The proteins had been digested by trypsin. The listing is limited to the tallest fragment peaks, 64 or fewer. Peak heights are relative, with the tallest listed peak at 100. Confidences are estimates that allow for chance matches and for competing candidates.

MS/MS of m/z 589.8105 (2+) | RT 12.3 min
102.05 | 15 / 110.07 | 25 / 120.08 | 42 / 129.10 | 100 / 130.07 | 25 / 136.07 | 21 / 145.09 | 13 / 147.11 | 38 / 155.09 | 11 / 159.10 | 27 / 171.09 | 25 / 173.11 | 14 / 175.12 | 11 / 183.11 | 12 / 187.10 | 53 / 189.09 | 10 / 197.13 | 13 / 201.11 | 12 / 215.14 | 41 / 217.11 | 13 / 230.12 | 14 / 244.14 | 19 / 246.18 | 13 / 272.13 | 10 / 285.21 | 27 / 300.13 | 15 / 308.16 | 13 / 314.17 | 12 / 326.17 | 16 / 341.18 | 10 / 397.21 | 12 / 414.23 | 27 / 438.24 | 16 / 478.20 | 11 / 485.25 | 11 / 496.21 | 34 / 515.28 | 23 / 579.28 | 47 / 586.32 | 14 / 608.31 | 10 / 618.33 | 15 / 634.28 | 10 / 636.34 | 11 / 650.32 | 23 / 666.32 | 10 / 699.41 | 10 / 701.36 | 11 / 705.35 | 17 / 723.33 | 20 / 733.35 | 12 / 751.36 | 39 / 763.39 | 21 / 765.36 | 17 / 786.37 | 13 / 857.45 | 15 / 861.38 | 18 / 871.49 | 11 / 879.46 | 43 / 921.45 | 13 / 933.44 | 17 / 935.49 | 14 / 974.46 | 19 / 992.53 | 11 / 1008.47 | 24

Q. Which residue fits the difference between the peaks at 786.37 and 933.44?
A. Measured gap 147.07 versus residue mass 147.07: a match to phenylalanine (F).

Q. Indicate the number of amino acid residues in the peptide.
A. 11 amino acid residues.

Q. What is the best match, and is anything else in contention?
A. GEIKDDGAFVK (0.90)

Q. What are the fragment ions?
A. 147.11 y1 +K | 246.18 y2 +V | 636.34 y6 | 751.36 y7 +D | 879.46 y8 +K | 992.53 y9 +I | 786.37 b8 | 933.44 b9 +F | 618.33 y6-H2O | 733.35 y7-H2O | 102.05 imm(E) | 120.08 imm(F)

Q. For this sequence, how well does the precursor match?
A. The theoretical value, m/z 589.8062, yields a relative error of +7.2 ppm.